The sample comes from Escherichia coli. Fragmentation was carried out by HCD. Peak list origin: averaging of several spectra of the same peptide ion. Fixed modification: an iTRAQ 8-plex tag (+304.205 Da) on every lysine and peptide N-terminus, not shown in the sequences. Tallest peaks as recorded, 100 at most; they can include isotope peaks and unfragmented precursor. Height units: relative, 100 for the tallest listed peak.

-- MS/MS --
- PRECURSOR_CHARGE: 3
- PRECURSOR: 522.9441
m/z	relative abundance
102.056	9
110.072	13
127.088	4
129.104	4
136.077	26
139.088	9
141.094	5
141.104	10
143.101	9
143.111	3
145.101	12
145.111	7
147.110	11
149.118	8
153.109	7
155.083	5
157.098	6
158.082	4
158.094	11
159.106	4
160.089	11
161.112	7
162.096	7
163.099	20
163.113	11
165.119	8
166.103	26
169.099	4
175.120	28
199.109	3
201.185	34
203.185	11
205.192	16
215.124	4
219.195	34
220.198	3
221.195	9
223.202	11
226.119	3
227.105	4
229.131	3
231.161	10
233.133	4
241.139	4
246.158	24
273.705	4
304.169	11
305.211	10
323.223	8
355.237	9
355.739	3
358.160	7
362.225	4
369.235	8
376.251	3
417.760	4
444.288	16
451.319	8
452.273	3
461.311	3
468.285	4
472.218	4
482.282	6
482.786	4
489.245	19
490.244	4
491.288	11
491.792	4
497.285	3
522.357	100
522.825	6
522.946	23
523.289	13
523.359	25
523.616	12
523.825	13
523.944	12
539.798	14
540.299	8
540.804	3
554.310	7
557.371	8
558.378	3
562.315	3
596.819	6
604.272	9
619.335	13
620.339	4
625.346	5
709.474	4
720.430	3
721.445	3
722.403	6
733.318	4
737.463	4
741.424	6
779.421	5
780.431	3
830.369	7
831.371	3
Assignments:
175.120	y1 +R
246.158	y2 +A
489.245	y4 +NE
604.272	y5 +N[+0.9840]
733.318	y6 +E
830.369	y7 +P
461.311	b1 +R
231.161	b1 2+
737.463	b3 +LY
369.235	b3 2+
417.760	b4 2+ +P
482.282	b5 2+ +E
539.798	b6 2+ +N[+0.9840]
596.819	b7 2+ +N
158.094	y1-NH3
229.131	y2-NH3
472.218	y4-NH3
557.371	b2-NH3
720.430	b3-NH3
709.474	a3
522.946	p 3+
102.056	imm(E)
136.077	imm(Y)
305.211	intact tag
482.786	b5 2+ isotope
490.244	y4 isotope
523.289	p 3+ isotope
523.616	p 3+ 2nd isotope
523.944	p 3+ 3rd isotope
540.299	b6 2+ isotope
540.804	b6 2+ 2nd isotope
558.378	b2-NH3 isotope
721.445	b3-NH3 isotope
831.371	y7 isotope
Matches:
- RLYPEN[+0.9840]NEAR (0.99)
Explained intensity: 32%
From protein: PTS system mannose-specific EIID component (manZ, P69805)
Order not fixed by the main ion series: L2-Y3